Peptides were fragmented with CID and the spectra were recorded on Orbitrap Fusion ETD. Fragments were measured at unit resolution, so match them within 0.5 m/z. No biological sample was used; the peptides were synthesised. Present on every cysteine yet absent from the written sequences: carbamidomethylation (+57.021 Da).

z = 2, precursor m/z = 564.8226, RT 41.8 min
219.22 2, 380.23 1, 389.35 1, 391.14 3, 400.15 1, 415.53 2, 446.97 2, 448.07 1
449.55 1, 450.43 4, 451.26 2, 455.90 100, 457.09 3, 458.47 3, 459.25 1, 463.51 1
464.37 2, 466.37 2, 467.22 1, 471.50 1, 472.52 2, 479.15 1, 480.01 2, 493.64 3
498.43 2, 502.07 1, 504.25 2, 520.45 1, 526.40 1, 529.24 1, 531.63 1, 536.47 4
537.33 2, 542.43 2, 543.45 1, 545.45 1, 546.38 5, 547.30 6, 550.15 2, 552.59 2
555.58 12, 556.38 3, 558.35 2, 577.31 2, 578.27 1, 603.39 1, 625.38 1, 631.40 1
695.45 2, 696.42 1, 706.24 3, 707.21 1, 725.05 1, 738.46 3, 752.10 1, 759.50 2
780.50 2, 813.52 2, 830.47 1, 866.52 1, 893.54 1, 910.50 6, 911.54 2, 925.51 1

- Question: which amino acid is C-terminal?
  D (aspartate).

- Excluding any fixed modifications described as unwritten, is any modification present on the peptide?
  No, there is none to report.

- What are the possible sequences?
  FAPPLVIKED, 0.99

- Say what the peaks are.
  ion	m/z
y8(2+)	455.90
precursor-18(2+)	555.58
y8	910.50
b7	738.46
y3	391.14
y7	813.52
y8+i	911.54

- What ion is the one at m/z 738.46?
  m/z 738.46 corresponds to b7, i.e. the first 7 residues (FAPPLVI), charge 1+.

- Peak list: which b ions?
  b7.

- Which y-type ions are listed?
  y3, y7 and y8.